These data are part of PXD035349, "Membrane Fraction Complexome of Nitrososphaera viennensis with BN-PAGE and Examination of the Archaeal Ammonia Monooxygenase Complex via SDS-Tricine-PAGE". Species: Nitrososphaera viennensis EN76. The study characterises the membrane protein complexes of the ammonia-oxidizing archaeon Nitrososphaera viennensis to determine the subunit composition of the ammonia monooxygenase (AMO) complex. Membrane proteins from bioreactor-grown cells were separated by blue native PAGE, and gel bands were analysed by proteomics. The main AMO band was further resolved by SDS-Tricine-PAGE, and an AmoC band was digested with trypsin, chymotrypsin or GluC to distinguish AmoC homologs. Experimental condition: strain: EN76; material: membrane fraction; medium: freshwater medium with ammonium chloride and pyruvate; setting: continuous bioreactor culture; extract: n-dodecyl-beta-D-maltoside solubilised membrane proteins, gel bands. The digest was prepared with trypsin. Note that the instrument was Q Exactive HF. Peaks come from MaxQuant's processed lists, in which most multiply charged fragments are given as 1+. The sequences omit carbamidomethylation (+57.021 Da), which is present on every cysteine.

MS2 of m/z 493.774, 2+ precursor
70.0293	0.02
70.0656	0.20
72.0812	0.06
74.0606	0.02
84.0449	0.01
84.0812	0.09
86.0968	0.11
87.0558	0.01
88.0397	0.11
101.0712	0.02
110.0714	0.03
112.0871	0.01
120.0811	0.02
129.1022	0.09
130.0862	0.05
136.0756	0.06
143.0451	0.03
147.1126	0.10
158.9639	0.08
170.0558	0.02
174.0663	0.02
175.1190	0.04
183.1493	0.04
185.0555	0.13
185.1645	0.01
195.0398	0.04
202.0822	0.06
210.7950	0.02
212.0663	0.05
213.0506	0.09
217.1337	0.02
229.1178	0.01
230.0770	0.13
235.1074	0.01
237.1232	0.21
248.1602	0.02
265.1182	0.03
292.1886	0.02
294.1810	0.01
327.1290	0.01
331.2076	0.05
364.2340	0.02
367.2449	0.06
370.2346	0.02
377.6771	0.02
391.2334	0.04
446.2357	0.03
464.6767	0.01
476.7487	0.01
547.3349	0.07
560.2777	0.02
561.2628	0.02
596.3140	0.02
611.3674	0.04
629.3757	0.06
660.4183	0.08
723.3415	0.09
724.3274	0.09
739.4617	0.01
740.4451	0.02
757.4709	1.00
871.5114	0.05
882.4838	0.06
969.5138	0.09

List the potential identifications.
DNPIRPFK (prob. 99%)

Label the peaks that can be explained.
ion	m/z
immonium P	70.0656
immonium K-NH3	84.0812
immonium L/I	86.0968
immonium N	87.0558
a1	88.0397
immonium R-NH3	112.0871
immonium F	120.0811
y1-H2O	129.1022
y1-NH3	130.0862
y1	147.1126
a2	202.0822
b2-H2O	212.0663
b2-NH3	213.0506
b2	230.0770
y2	294.1810
b3	327.1290
internal-PIR	367.2449
y3	391.2334
y4	547.3349
b5	596.3140
internal-PIRPF	611.3674
y5	660.4183
y6-NH3	740.4451
y6	757.4709
y7	871.5114

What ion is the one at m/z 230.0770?
Identity of m/z 230.0770: b2 - the first 2 residues (DN), charge 1+.

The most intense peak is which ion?
m/z 757.4709 corresponds to y6, i.e. the last 6 residues (PIRPFK), charge 1+.

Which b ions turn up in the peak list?
b2, b3 and b5.